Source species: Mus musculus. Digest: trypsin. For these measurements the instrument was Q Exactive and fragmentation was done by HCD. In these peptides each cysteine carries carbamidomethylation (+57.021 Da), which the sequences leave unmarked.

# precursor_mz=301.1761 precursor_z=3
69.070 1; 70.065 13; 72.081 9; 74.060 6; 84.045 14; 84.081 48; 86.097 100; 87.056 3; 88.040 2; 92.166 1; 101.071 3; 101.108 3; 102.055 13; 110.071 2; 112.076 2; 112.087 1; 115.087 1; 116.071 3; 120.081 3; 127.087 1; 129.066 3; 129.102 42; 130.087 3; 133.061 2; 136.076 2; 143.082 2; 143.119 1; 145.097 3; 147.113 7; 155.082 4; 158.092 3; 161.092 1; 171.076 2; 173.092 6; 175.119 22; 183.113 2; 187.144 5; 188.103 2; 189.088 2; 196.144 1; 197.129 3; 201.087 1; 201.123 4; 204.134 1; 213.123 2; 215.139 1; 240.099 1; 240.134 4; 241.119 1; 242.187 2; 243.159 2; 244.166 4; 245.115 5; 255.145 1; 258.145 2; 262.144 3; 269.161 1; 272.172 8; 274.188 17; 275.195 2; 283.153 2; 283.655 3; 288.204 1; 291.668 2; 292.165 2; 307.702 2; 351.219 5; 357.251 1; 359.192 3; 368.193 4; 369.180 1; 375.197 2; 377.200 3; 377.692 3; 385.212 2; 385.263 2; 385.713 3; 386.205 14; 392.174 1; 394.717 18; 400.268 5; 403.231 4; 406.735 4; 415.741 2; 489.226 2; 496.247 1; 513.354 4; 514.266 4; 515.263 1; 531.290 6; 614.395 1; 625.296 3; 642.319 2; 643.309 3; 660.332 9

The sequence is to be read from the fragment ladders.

Precursor m/z 301.1761, charge 3+, neutral mass 900.506 Da.

y-ion ladder, read starting at the C-terminus, from H2O plus a proton (19.018):
y1 175.119: +156.101 = R
y2 272.172: +97.053 = P
y3 400.268: +128.096 = K
y4 513.354: +113.086 = L/I
y5 614.395: +101.041 = T
Beyond the last y ion, up to the whole peptide (MH+): 287.12 = tentatively T + W, order unknown

The steps fix [287.12 Da]TLKPR, where a mass stands for residues that they leave open. L = Leu or Ile.

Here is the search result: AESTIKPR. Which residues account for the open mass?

- AES: calculated 287.112, observed 287.12
Whole peptide: calculated 900.503 Da, measured 900.506.

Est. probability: 98%
Labelled peaks: [(86.10, "L/I immonium"), (84.08, "K-NH3 immonium"), (175.12, "y1"), (84.05, "E-H2O immonium"), (102.06, "E immonium"), (70.07, "P immonium"), (272.17, "y2"), (173.09, "a2"), (74.06, "T immonium"), (400.27, "y3"), (351.22, "y6++"), (406.74, "y7-H2O++"), (513.35, "y4"), (158.09, "y1-NH3"), (101.11, "K immonium"), (415.74, "y7++"), (307.70, "y5++"), (201.09, "b2"), (112.09, "R-NH3 immonium"), (614.40, "y5"), (255.15, "y2-NH3")]